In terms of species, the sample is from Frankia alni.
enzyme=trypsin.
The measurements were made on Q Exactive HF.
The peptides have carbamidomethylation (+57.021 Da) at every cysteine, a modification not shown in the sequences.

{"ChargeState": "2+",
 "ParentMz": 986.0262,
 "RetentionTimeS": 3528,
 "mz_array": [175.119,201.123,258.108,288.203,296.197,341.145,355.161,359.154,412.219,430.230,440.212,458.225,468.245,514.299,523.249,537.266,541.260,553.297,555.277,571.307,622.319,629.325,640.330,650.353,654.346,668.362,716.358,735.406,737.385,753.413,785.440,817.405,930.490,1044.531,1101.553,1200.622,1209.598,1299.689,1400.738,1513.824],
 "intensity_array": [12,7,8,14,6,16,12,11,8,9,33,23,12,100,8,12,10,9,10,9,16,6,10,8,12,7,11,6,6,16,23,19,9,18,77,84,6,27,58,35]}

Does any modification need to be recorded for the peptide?
Negative.

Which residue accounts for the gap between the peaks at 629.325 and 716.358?
The gap is 87.033, which matches serine (S), residue mass 87.032.

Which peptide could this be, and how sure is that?
AGETVITVVGNLTSDPELR
Posterior probability: 99%

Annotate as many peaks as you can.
[(175.119, "y1"), (201.123, "internal TV"), (258.108, "b3"), (288.203, "y2"), (341.145, "b4-H2O"), (359.154, "b4"), (430.230, "a5"), (440.212, "b5-H2O"), (458.225, "b5"), (514.299, "y4"), (553.297, "b6-H2O"), (571.307, "b6"), (629.325, "y5"), (650.353, "y12++"), (654.346, "b7-H2O"), (716.358, "y6"), (753.413, "b8-H2O"), (817.405, "y7"), (930.490, "y8"), (1044.531, "y9"), (1101.553, "y10"), (1200.622, "y11"), (1299.689, "y12"), (1400.738, "y13"), (1513.824, "y14")]

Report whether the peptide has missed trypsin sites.
The peptide contains none.

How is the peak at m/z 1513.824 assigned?
The m/z 1513.824 peak is y14, meaning the last 14 residues (ITVVGNLTSDPELR), charge 1+.